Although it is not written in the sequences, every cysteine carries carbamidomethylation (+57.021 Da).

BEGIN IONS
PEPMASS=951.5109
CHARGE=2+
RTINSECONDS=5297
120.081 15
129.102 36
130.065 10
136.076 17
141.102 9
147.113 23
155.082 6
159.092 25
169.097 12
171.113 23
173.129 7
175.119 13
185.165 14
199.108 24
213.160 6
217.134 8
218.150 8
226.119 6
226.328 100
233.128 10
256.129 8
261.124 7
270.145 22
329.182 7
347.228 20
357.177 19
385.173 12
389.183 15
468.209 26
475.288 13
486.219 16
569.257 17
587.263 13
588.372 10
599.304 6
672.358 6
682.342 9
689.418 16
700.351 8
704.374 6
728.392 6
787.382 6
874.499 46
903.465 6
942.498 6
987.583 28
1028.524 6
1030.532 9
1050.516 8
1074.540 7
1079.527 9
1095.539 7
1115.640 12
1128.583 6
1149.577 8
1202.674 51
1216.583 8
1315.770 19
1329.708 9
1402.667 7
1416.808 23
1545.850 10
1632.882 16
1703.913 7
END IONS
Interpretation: TPASETLSQLGQTLQSLK (confident, 99%)
Chemical formula: C81H140N22O30
Calculated mass: 1901.0106 Da
Precursor mass error: -1.7 ppm
Cleavages seen: 14 of 17
Taxon: Rattus norvegicus
Neutral mass: 1901.007 Da
Stretches of unproven order: T1-P2, G11-Q12, S16-L17
Ions assigned:
129.102: y1-H2O
141.102: int PA-CO
147.113: y1
169.097: int PA
171.113: a2
199.108: b2
256.129: int PAS
270.145: b3
329.182: a4
347.228: y3
357.177: b4
385.173: int PASE
468.209: b5-H2O
475.288: y4
486.219: b5
569.257: b6-H2O
587.263: b6
588.372: y5
599.304: int PASETL
672.358: a7
682.342: b7-H2O
689.418: y6
700.351: b7
787.382: b8
874.499: y8
942.498: p-H2O^2
987.583: y9
1028.524: b10
1115.640: y10
1202.674: y11
1416.808: y13
1545.850: y14
1632.882: y15
1703.913: y16

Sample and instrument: Species sampled: Rattus norvegicus. Experimental condition: strain: Brown Norway; material: visual cortex; treatment: orchiectomy. The proteins were cleaved with trypsin. Spectra from Orbitrap Exploris 480.